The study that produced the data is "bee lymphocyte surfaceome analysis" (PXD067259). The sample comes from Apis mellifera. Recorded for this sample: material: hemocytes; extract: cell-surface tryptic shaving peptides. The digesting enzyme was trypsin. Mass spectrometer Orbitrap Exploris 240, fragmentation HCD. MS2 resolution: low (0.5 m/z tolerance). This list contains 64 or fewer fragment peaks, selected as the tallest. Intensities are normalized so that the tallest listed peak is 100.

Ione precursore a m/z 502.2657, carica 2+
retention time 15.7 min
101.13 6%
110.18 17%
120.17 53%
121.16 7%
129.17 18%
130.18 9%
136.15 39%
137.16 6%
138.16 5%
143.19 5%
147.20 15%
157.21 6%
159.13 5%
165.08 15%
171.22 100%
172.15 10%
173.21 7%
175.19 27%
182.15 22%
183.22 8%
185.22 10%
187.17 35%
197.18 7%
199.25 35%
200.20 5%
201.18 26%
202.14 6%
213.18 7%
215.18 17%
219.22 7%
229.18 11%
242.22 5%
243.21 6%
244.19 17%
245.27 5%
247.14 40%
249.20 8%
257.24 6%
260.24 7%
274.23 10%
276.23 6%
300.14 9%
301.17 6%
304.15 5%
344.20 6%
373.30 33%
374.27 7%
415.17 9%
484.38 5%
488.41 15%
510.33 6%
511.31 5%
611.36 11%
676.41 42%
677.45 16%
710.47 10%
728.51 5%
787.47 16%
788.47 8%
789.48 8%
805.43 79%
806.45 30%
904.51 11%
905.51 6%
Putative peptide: VVEGMDVVR (99%)
Formula: C42H74N12O14S | Theoretical neutral mass: 1002.5168 Da | Share of listed intensity explained: 47% | Protein's organism: Apis mellifera | Neutral mass: 1002.517 Da | Order not fixed by the main ion series: G4-M5
Matched peaks:
a2 171.22
y7 805.43
y6 676.41
b2 199.25
y3 373.30
y7 iso1 806.45
y1 175.19
b2-NH3 182.15
y6 iso1 677.45
y7-H2O 787.47
y4 488.41
y8 904.51
y2 274.23
a3 300.14
y3 iso1 374.27
y2-NH3 257.24
y8 iso1 905.51
y1-H2O 157.21